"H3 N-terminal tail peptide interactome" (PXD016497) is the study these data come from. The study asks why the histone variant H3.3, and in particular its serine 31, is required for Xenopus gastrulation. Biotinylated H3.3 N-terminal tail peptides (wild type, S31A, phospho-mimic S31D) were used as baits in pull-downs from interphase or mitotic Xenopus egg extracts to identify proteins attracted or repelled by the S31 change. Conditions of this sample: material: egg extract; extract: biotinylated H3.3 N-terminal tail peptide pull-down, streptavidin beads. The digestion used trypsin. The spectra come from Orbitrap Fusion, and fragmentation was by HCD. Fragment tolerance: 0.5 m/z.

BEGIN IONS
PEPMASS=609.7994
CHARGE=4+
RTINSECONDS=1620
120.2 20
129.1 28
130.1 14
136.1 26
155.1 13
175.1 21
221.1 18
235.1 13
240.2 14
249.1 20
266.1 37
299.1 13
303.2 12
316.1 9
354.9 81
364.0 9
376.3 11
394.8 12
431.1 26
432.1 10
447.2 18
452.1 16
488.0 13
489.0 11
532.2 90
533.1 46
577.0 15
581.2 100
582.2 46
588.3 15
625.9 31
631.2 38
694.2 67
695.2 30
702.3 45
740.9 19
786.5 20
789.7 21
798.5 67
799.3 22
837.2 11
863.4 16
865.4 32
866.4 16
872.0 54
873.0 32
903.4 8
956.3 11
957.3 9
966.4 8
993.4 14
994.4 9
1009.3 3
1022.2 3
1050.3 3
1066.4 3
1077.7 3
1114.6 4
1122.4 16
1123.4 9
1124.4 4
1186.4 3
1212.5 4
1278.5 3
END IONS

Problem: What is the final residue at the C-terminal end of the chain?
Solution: R (arginine).

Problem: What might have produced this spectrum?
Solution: HQEGEIFDTEKEKYAVTQQR (high)

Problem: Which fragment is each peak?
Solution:
136.1,imm(Y)
175.1,y1
266.1,b2
303.2,y2
316.1,y5++
431.1,y3
432.1,y3 isotope
452.1,b4
532.2,y4
581.2,b5
582.2,b5 isotope
625.9,y10++
631.2,y5
694.2,b6
695.2,b6 isotope
702.3,y6
740.9,y12++
786.5,b13++
798.5,y13++
865.4,y7
866.4,y7 isotope
872.0,y14++
903.4,b15++
956.3,b8
993.4,y8
994.4,y8 isotope
1122.4,y9 or b19-H2O++
1186.4,b10